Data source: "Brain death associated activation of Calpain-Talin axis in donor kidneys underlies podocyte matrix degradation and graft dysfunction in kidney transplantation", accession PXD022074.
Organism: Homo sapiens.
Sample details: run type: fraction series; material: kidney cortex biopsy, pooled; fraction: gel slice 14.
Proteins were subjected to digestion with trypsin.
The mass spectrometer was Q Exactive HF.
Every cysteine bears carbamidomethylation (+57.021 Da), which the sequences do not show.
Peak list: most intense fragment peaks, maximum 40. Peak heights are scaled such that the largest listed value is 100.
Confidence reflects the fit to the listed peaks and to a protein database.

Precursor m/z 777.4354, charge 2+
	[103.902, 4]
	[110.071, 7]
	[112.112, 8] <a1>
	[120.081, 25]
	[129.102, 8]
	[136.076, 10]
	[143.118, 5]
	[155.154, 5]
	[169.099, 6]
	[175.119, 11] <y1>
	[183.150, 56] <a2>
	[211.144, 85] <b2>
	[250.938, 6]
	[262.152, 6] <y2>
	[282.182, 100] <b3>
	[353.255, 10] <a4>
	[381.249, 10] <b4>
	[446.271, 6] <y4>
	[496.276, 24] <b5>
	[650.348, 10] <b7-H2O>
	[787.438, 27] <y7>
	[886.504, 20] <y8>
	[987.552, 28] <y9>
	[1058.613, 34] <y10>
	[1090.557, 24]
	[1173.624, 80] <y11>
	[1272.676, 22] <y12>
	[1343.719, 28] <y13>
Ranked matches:
1. (+26.02)-LAAVDATVNQVLASR (strong, 85%)
Modifications: an acetaldehyde adduct on the N-terminus
Calculated monoisotopic mass: 1552.8573 Da
Explained intensity: 85%
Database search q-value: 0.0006
Protein match: Protein disulfide-isomerase A6 (PDIA6, Q15084)
Position in protein: 217-231
Measured neutral mass: 1552.856 Da